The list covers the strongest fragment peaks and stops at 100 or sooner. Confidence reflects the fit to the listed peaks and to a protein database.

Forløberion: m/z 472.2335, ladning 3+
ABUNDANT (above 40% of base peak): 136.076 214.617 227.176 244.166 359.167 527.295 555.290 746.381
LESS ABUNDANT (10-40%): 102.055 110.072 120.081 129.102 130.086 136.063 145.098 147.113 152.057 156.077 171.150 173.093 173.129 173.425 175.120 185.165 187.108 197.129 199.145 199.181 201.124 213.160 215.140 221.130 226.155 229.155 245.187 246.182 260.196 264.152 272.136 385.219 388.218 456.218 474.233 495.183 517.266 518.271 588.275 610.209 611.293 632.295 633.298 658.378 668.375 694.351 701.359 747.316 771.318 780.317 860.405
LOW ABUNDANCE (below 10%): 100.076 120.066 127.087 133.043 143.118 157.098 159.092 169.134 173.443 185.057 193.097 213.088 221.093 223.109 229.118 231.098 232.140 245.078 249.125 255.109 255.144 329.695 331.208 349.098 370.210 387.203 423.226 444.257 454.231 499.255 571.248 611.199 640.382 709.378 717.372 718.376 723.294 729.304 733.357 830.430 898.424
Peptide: DRSPVLDDEGSPK, very strong
Molecular formula: C58H95N17O24; Theoretical neutral mass: 1413.6736 Da; Matched intensity: 33%; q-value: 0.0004; Residues the ladder does not order: D1-R2, G10-S11
Annotated peaks:
* 147.113 = y1
* 244.166 = y2
* 388.218 = y4
* 517.266 = y5
* 632.295 = y6
* 747.316 = y7
* 860.405 = y8
* 272.136 = b2
* 359.167 = b3
* 456.218 = b4
* 555.290 = b5
* 668.375 = b6
* 898.424 = b8
* 129.102 = y1-H2O
* 130.086 = y1-NH3
* 226.155 = y2-H2O
* 157.098 = y3-H2O^2+
* 370.210 = y4-H2O
* 499.255 = y5-H2O
* 729.304 = y7-H2O
* 255.109 = b2-NH3
* 527.295 = a5
* 640.382 = a6
* 102.055 = immonium E

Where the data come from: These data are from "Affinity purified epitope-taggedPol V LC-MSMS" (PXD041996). Taxon: Arabidopsis thaliana. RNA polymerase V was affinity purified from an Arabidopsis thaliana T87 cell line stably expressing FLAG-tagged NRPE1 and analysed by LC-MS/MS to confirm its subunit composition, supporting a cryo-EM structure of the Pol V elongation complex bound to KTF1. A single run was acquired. The digestion used trypsin. Spectra were acquired by HCD fragmentation; the instrument was Q Exactive.